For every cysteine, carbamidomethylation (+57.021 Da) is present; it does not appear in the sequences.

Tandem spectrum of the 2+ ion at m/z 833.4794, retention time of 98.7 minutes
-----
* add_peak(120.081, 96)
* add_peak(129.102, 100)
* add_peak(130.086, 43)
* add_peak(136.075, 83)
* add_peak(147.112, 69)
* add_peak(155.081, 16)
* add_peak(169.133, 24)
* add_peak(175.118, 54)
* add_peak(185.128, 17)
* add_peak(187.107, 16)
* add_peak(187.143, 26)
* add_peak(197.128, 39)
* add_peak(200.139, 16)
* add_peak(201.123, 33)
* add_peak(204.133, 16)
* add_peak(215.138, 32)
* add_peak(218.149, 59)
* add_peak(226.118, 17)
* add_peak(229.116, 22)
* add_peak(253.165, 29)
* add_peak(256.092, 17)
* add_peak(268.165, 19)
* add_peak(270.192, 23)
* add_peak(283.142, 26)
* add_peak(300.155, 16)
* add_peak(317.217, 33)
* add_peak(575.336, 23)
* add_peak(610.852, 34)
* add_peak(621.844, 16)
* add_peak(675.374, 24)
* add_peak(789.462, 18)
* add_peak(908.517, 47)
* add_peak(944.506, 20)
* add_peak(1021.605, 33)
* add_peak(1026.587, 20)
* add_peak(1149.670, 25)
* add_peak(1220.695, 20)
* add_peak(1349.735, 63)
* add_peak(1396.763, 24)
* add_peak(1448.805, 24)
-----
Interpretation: no reliable match
Precursor neutral mass: 1664.944 Da

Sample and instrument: Cleavage enzyme: trypsin. Setup: Q Exactive Plus, HCD.